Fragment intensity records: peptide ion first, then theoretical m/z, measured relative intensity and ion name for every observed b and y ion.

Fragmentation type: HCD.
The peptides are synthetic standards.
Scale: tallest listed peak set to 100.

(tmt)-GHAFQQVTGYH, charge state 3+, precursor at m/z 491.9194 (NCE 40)
[156.077, 100] <y_1>
[212.629, 42] <b_2 2+>
[248.147, 24] <b_3 2+>
[287.192, 12] <b_1>
[319.140, 13] <y_2>
[321.682, 11] <b_4 2+>
[376.162, 15] <y_3>
[385.711, 26] <b_5 2+>
[424.251, 87] <b_2>
[449.740, 15] <b_6 2+>
[477.209, 20] <y_4>
[495.288, 64] <b_3>
[499.274, 1] <b_7 2+>
[576.278, 7] <y_5>
[642.356, 21] <b_4>
[770.415, 7] <b_5>
[898.473, 1] <b_6>

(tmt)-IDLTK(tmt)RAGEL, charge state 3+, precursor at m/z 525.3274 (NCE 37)
[132.102, 12] <y_1>
[318.166, 1] <y_3>
[343.254, 11] <b_1>
[451.785, 3] <y_6 2+>
[458.281, 83] <b_2>
[502.309, 36] <y_7 2+>
[515.339, 24] <b_5 2+>
[545.304, 3] <y_5>
[558.851, 100] <y_8 2+>
[571.365, 15] <b_3>
[616.364, 28] <y_9 2+>
[672.413, 4] <b_4>

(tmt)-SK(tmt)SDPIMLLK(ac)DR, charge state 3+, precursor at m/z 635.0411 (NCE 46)
[175.119, 56] <y_1>
[290.146, 5] <y_2>
[317.202, 7] <b_1>
[337.734, 3] <b_2 2+>
[381.250, 6] <b_3 2+>
[438.763, 100] <b_4 2+>
[460.251, 5] <y_3>
[487.290, 11] <b_5 2+>
[543.832, 16] <b_6 2+>
[573.336, 5] <y_4>
[609.352, 6] <b_7 2+>
[665.894, 1] <b_8 2+>
[686.420, 4] <y_5>
[817.460, 6] <y_6>
[876.519, 4] <b_4>
[930.544, 2] <y_7>
[1027.597, 22] <y_8>

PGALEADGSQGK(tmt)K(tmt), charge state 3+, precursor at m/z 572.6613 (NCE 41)
[155.081, 69] <b_2>
[226.119, 100] <b_3>
[339.203, 11] <b_4>
[367.270, 2] <y_2 2+>
[376.276, 21] <y_1>
[395.781, 13] <y_3 2+>
[459.810, 5] <y_4 2+>
[468.245, 4] <b_5>
[503.326, 6] <y_5 2+>
[531.837, 73] <y_6 2+>
[589.351, 28] <y_7 2+>
[624.869, 40] <y_8 2+>
[670.854, 2] <b_12 2+>
[689.391, 41] <y_9 2+>
[733.534, 2] <y_2>
[745.933, 13] <y_10 2+>
[781.451, 8] <y_11 2+>
[790.555, 7] <y_3>
[809.962, 20] <y_12 2+>
[1062.667, 6] <y_6>
[1177.694, 5] <y_7>
[1248.731, 3] <y_8>

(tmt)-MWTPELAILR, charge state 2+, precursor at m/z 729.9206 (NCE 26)
[175.119, 66] <y_1>
[288.203, 5] <y_2>
[361.211, 100] <b_1>
[401.287, 4] <y_3>
[472.324, 5] <y_4>
[547.290, 38] <b_2>
[585.408, 49] <y_5>
[648.338, 59] <b_3>
[811.504, 63] <y_7>
[874.433, 44] <b_5>
[912.551, 38] <y_8>
[987.517, 14] <b_6>
[1058.554, 33] <b_7>
[1098.631, 73] <y_9>
[1171.638, 24] <b_8>
[1284.722, 26] <b_9>

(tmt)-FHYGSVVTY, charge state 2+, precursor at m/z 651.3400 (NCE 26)
[182.081, 14] <y_1>
[283.129, 41] <y_2>
[367.695, 10] <b_4 2+>
[377.239, 2] <b_1>
[382.197, 4] <y_3>
[411.211, 57] <b_5 2+>
[460.745, 100] <b_6 2+>
[510.279, 81] <b_7 2+>
[514.298, 16] <b_2>
[560.803, 36] <b_8 2+>
[677.361, 8] <b_3>
[734.382, 7] <b_4>
[920.483, 51] <b_6>
[1019.551, 55] <b_7>
[1120.599, 4] <b_8>

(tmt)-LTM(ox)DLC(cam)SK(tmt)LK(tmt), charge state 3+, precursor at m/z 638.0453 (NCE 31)
[343.254, 28] <b_1>
[376.276, 22] <y_1>
[423.812, 11] <y_3 2+>
[444.302, 7] <b_2>
[467.328, 9] <y_4 2+>
[489.360, 11] <y_2>
[547.344, 9] <y_5 2+>
[591.337, 3] <b_3>
[603.886, 100] <y_6 2+>
[661.399, 8] <y_7 2+>
[706.364, 29] <b_4>
[712.388, 6] <b_8 2+>
[734.917, 5] <y_8 2+>
[768.930, 6] <b_9 2+>
[785.441, 19] <y_9 2+>
[819.448, 2] <b_5>
[933.650, 4] <y_4>
[1093.680, 5] <y_5>
[1536.853, 4] <b_9>

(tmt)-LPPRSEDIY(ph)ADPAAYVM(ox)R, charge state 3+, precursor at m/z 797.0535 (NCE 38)
[175.119, 22] <y_1>
[322.154, 1] <y_2>
[343.254, 56] <b_1>
[347.234, 10] <b_4 2+>
[390.750, 3] <b_5 2+>
[412.210, 1] <y_7 2+>
[421.223, 2] <y_3>
[440.307, 3] <b_2>
[455.271, 18] <b_6 2+>
[512.785, 100] <b_7 2+>
[569.327, 9] <b_8 2+>
[584.286, 2] <y_4>
[655.323, 2] <y_5>
[690.842, 12] <b_9 2+>
[726.360, 8] <y_6>
[783.874, 87] <b_11 2+>
[823.413, 20] <y_7>
[832.400, 4] <b_12 2+>
[867.919, 14] <b_13 2+>
[903.437, 15] <b_14 2+>
[984.969, 4] <b_15 2+>
[1023.953, 3] <y_17 2+>
[1566.740, 4] <b_11>